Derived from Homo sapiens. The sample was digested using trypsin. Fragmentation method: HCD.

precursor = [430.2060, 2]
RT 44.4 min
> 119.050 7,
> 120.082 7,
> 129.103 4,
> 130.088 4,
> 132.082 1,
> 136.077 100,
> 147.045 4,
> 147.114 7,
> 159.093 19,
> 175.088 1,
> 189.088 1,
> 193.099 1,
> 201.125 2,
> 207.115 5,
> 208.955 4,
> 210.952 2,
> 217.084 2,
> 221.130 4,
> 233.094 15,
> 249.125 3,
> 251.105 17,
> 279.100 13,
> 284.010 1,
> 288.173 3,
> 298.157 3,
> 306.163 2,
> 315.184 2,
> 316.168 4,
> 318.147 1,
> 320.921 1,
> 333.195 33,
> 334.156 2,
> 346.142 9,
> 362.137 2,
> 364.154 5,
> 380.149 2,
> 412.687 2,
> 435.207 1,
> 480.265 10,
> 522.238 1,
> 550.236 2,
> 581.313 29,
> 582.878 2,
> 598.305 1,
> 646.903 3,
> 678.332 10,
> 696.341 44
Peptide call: YDTFWK
Match confidence: 0.99
Modifications: none
Chemical formula: C43H54N8O11
Mass error: +7.3 ppm
Matched intensity: 84%
Backbone bonds with an ion: 5 of 5
Protein match: Glycerophosphodiester phosphodiesterase 1 (GDE1, Q9NZC3)
Species: Homo sapiens
Peak identities:
> 119.050 7 [?],
> 120.082 7 [F immonium],
> 129.103 4 [y1-H2O],
> 130.088 4 [y1-NH3],
> 132.082 1 [?],
> 136.077 100 [Y immonium],
> 147.045 4 [?],
> 147.114 7 [y1],
> 159.093 19 [W immonium],
> 175.088 1 [?],
> 189.088 1 [internal DT-CO],
> 193.099 1 [?],
> 201.125 2 [?],
> 207.115 5 [?],
> 208.955 4 [?],
> 210.952 2 [?],
> 217.084 2 [internal DT],
> 221.130 4 [internal TF-CO],
> 233.094 15 [?],
> 249.125 3 [internal TF],
> 251.105 17 [a2],
> 279.100 13 [b2],
> 284.010 1 [?],
> 288.173 3 [?],
> 298.157 3 [?],
> 306.163 2 [internal FW-CO],
> 315.184 2 [y2-H2O],
> 316.168 4 [y2-NH3],
> 318.147 1 [?],
> 320.921 1 [?],
> 333.195 33 [y2],
> 334.156 2 [internal FW],
> 346.142 9 [internal DTF-H2O],
> 362.137 2 [b3-H2O],
> 364.154 5 [internal DTF],
> 380.149 2 [b3],
> 412.687 2 [?],
> 435.207 1 [internal TFW],
> 480.265 10 [y3],
> 522.238 1 [?],
> 550.236 2 [internal DTFW],
> 581.313 29 [y4],
> 582.878 2 [?],
> 598.305 1 [?],
> 646.903 3 [?],
> 678.332 10 [y5-H2O],
> 696.341 44 [y5]